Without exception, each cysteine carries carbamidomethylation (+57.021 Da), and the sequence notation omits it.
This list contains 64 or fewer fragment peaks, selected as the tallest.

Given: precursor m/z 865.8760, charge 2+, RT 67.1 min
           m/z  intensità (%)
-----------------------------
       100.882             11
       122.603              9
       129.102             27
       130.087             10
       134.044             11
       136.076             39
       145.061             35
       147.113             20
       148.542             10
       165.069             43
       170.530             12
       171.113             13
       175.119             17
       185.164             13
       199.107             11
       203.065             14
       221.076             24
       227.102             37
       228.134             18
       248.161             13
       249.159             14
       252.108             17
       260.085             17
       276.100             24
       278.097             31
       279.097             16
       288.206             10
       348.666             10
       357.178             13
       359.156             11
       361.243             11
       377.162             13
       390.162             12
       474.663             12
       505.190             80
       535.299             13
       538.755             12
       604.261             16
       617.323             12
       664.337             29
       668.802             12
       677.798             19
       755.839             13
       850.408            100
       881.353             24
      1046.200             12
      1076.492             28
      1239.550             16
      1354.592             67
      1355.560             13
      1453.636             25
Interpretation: GGHLGLEGEPEYDVGSD
Match confidence: very strong, 99%
PTMs: none
Chemical formula: C73H107N19O30
Calculated mass: 1729.7431 Da
Mass error: -3.3 ppm
Intensity explained: 70%
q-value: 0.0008
Neutral mass: 1729.737 Da
Fragment assignments: y1 at 134.04, y2 at 221.08, y3 at 278.10, y4 at 377.16, y8 at 881.35, b3 at 252.11, b6 at 535.30, b7 at 664.34, b9 at 850.41, b11 at 1076.49, b11 2+ at 538.76, b12 at 1239.55, b13 at 1354.59, b13 2+ at 677.80, b14 at 1453.64, b15 2+ at 755.84, y2-H2O at 203.07, y3-H2O at 260.09, y4-H2O at 359.16, b13-H2O 2+ at 668.80, int GS at 145.06, int LG at 171.11, int EP-CO at 199.11, int EP at 227.10, int YD at 279.10, int GLEG at 357.18, int PEY at 390.16, int PEYD at 505.19, int PEYDV at 604.26, imm. Y at 136.08

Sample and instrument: Derived from Marchantia polymorpha. Experimental condition: run type: fraction series; material: thallus with rhizoids; pooled conditions: Tak-1, Tak-2, Mpfer-1, Mpmri-1; extract: strong cation exchange fractionation; fraction: SCX fraction 5. The digestion used trypsin. Fragmentation was carried out by HCD, with Q Exactive Plus as the instrument.